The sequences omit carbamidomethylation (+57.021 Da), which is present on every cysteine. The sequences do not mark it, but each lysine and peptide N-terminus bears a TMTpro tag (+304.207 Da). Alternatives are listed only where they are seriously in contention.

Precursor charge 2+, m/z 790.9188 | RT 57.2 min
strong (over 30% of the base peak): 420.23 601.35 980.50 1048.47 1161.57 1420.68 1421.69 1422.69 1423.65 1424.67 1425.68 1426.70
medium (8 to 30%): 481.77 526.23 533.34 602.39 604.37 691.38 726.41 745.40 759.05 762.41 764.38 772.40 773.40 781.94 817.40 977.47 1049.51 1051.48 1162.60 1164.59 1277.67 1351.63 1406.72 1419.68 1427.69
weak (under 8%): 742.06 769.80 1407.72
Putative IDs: {"DIACSEALLER": "very high, 99%"}
PTMs: only the fixed ones
Monoisotopic mass: 1579.8200 Da
Bond coverage: 9 of 10
Order taken from the database: S5-E6
Fragment assignments: 420.23 is b(1); 533.34 is b(2); 601.35 is y(5); 602.39 is y(5) iso1; 604.37 is b(3); 764.38 is b(4); 781.94 is precursor-H2O^2; 817.40 is y(7); 977.47 is y(8); 980.50 is b(6); 1048.47 is y(9); 1049.51 is y(9) iso1; 1051.48 is b(7); 1161.57 is y(10); 1162.60 is y(10) iso1; 1164.59 is b(8); 1277.67 is b(9); 1406.72 is b(10); 1407.72 is b(10) iso1

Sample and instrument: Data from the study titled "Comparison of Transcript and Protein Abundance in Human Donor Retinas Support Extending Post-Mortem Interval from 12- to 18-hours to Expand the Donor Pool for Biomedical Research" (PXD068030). Taxon: Homo sapiens. The sample: material: retina (macular punch inferior to fovea); mixed in multiplex: post-mortem interval 12 h and 18 h, 7 donors; fraction: high pH fraction 20% acetonitrile. Proteins were subjected to digestion with trypsin. Tandem mass spectra were obtained on Orbitrap Eclipse by means of CID fragmentation. The fragment scans are low resolution (about ±0.5 m/z).